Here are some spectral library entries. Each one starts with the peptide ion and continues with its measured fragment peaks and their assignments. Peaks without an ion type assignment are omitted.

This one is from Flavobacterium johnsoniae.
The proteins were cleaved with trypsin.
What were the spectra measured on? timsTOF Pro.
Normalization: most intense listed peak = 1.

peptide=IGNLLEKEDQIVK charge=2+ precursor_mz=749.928
246.178 = 0.017 y(2)
370.243 = 0.033 a(4)
398.237 = 0.033 b(4)
506.768 = 0.015 b(9)²⁺
511.323 = 0.012 b(5)
562.282 = 0.012 b(10)-NH3²⁺
602.353 = 0.019 y(5)
607.852 = 0.011 y(10)²⁺
640.361 = 0.013 b(6)
664.875 = 0.025 y(11)²⁺
693.384 = 0.054 y(12)²⁺
859.494 = 0.029 y(7)
988.531 = 0.067 y(8)
1012.531 = 0.013 b(9)
1013.534 = 0.013 b(9) iso1
1101.612 = 0.030 y(9)
1140.586 = 0.015 b(10)
1498.848 = 1.000 precursor
How sure: 99%